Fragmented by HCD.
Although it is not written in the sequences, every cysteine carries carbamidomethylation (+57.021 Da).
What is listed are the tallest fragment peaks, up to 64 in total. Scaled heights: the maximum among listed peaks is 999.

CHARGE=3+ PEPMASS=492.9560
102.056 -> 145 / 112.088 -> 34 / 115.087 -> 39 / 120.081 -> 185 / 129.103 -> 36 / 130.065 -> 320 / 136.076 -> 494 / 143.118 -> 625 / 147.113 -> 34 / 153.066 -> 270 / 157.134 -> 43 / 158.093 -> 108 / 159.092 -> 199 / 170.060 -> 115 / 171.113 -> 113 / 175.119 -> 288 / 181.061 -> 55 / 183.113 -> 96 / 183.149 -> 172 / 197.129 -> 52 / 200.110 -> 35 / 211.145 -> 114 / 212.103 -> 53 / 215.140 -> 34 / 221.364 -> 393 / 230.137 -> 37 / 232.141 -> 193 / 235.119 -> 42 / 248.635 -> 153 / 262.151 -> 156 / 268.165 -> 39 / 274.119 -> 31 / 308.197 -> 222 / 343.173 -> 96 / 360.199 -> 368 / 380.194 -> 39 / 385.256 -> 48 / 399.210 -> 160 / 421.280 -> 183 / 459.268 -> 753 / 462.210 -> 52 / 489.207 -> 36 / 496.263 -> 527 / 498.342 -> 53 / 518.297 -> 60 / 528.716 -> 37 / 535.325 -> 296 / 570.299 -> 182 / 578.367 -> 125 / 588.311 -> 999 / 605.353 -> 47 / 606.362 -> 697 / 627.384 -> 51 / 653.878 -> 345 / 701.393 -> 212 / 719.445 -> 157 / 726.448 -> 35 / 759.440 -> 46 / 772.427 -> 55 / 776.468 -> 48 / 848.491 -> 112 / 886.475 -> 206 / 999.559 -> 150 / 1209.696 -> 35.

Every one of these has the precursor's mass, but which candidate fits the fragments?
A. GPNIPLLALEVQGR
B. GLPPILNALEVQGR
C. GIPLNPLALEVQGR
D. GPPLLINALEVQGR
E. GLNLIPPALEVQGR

The answer is GLPPILNALEVQGR, option B. The b and y ions that match come to 9 for A, 16 for B, 14 for C, 11 for D and 11 for E.

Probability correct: 99%
Peak assignments: 175.12 -> y1 | 232.14 -> y2 | 360.20 -> y3 | 459.27 -> y4 | 230.14 -> y4 2+ | 588.31 -> y5 | 701.39 -> y6 | 772.43 -> y7 | 886.48 -> y8 | 999.56 -> y9 | 1209.70 -> y11 | 605.35 -> y11 2+ | 653.88 -> y12 2+ | 171.11 -> b2 | 268.17 -> b3 | 776.47 -> b8 | 158.09 -> y1-NH3 | 343.17 -> y3-NH3 | 570.30 -> y5-H2O | 759.44 -> b8-NH3 | 143.12 -> a2 | 183.15 -> int(LP-CO) | 211.15 -> int(LP) | 308.20 -> int(LPP) | 421.28 -> int(LPPI) | 535.33 -> int(PPILN) | 606.36 -> int(PPILNA) | 102.06 -> E immonium | 112.09 -> R-NH3 immonium